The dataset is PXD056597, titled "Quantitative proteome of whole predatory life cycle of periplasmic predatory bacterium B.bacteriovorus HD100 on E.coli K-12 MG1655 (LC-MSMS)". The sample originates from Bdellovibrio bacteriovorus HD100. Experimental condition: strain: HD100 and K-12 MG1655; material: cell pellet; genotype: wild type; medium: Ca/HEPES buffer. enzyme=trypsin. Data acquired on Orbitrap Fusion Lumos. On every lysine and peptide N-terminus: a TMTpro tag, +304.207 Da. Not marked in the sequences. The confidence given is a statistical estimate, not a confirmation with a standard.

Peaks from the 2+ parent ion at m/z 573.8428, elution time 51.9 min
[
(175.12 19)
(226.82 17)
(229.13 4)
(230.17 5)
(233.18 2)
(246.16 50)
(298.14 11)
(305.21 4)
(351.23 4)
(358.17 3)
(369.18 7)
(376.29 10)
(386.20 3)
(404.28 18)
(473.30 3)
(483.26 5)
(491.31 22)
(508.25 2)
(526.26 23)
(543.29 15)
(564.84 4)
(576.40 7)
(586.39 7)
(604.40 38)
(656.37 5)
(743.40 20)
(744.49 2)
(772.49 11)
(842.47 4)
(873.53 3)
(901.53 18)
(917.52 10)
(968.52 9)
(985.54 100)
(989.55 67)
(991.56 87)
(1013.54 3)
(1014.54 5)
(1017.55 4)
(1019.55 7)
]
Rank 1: VSLPAEAR (confidence 0.99)
Molecular formula: C44[13C]7H88N12[15N]2O15; Calculated mass: 1145.6729 Da; Mass error: -1.6 ppm; Explained intensity: 48%; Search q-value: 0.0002; Protein match: Uncharacterized protein (Bd0991, Q6MP73); Position in protein: 39-46; Neutral mass: 1145.671 Da
Fragment ions: 175.12: y1, 229.13: y2-NH3, 246.16: y2, 298.14: int PAE, 305.21: tag ion, 358.17: y3-NH3, 369.18: int PAEA, 376.29: a1, 404.28: b1, 473.30: b2-H2O, 491.31: b2, 526.26: y5-NH3, 543.29: y5, 564.84: prec-H2O^2, 576.40: a3, 586.39: b3-H2O, 604.40: b3, 656.37: y6, 743.40: y7, 744.49: a5, 772.49: b5, 873.53: a6, 901.53: b6